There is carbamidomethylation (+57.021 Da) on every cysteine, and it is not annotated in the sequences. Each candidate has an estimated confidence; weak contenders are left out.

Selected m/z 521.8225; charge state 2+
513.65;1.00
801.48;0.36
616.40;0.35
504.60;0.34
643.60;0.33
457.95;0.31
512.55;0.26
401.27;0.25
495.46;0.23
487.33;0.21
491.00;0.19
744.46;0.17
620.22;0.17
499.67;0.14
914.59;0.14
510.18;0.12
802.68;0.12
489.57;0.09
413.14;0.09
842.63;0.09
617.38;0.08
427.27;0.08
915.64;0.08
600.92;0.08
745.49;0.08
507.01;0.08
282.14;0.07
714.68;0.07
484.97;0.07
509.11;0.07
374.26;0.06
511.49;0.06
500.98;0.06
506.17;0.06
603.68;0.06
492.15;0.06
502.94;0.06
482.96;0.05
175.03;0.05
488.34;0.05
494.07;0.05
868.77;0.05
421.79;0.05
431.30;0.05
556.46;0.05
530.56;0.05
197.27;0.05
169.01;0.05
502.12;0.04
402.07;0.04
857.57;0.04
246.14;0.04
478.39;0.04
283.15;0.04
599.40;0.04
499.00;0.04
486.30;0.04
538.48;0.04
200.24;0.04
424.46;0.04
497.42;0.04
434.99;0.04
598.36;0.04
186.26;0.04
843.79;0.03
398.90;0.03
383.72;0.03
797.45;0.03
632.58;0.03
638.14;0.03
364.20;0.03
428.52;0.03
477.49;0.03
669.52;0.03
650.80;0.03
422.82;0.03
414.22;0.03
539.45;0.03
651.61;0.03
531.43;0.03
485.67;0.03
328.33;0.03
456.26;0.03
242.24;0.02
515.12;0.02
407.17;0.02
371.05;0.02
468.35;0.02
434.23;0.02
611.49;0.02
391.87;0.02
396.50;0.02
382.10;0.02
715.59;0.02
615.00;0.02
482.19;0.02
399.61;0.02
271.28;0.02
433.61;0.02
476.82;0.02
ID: unknown
Measured neutral mass: 1041.630 Da

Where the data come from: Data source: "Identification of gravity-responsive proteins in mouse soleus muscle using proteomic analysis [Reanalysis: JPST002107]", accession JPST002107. The specimen is from Mus musculus. Conditions of this sample: strain: C57BL/6J; material: soleus muscle; treatment: hindlimb unloading. Peptides were generated by digestion with trypsin. The instrument in this experiment was LTQ Orbitrap Elite. Fragment tolerance: 0.5 m/z.